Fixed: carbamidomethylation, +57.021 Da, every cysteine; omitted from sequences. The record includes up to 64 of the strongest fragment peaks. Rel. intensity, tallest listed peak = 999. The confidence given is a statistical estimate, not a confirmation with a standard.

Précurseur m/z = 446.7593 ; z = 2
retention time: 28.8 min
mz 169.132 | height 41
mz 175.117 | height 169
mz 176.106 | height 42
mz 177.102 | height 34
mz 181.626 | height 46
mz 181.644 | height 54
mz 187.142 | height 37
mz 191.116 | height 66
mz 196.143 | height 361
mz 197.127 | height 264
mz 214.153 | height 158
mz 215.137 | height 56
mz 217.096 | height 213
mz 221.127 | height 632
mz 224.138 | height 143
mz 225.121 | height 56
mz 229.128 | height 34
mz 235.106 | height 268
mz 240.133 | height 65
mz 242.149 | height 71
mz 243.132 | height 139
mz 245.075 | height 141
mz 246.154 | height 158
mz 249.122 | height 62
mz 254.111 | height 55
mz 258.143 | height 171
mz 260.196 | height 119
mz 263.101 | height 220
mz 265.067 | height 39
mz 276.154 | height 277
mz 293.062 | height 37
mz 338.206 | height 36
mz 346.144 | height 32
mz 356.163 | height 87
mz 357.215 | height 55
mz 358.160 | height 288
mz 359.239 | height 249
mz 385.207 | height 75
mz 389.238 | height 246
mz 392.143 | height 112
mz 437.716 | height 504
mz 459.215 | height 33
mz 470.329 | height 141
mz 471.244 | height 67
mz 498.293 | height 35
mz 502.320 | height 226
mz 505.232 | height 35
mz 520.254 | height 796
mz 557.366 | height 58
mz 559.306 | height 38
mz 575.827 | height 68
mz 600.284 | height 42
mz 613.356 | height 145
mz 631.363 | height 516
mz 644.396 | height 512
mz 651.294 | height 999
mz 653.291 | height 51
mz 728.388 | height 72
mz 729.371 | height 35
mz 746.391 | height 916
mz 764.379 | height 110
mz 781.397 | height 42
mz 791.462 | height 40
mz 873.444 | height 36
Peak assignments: 221.13: a2, 644.40: y6, 470.33: y4, 260.20: y2, 728.39: b7-18, 249.12: b2, 557.37: y5, 791.46: y7
Interpretation: TFSSPILK
P(correct): 90%
Next best: none in contention
Theoretical neutral mass: 891.5066 Da
Precursor error: -2.8 ppm
Intensity explained: 15%
Cleavages seen: 5 of 7
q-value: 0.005
Source protein: Transcriptional regulatory protein RXT2 (RXT2, P38255)
Organism: Saccharomyces cerevisiae
Neutral mass: 891.504 Da

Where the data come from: Source species: Saccharomyces cerevisiae. Sample conditions: strain: BY4741; material: isolated vacuoles; genotype: vps35 deletion; time: stationary phase. Digestion: trypsin. Setup: Orbitrap Eclipse, HCD.